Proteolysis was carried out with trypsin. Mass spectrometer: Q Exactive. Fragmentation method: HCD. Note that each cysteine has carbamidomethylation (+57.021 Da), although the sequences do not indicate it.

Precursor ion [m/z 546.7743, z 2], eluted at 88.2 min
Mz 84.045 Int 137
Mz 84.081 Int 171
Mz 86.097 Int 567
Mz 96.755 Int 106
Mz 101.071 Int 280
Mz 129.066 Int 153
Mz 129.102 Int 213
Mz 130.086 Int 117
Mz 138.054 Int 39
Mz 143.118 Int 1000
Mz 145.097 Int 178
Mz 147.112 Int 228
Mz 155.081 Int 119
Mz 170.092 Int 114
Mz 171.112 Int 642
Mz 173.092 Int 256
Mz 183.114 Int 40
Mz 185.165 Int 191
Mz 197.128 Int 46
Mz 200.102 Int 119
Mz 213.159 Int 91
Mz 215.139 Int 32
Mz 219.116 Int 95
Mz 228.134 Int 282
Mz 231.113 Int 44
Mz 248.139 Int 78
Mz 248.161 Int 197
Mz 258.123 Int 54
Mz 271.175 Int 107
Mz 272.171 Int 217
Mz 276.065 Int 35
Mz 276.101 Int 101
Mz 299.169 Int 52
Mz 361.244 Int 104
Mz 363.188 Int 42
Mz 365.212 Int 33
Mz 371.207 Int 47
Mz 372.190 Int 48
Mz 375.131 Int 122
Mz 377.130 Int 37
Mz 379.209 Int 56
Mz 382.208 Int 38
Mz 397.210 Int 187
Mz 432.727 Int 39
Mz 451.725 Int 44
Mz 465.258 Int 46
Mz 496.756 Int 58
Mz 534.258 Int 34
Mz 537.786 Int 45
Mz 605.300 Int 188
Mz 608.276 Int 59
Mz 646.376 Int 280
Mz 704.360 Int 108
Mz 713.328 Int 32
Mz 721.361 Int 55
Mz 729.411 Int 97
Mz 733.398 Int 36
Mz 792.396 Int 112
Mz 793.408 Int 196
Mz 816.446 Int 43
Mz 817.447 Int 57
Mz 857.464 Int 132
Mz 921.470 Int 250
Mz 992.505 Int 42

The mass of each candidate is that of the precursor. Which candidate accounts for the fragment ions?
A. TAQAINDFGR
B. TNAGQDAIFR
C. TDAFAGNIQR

Answer A: TAQAINDFGR.

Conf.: 98%
Marked peaks:
ion	m/z
y3	379.21
y5	608.28
y6	721.36
y7	792.40
b2	173.09
b4	372.19
y8-H2O 2+	451.73
b2-H2O	155.08
a2	145.10
Q-NH3 immonium	84.05
L/I immonium	86.10
Q immonium	101.07
Likely interfering peptide: VAGAM(+15.99)VGELTK (2+), giving y1 147.11, b2 171.11, b3 228.13, y2 248.16, b4 299.17, y3 361.24, y6 646.38, y7 793.41, y9 921.47, y10 992.51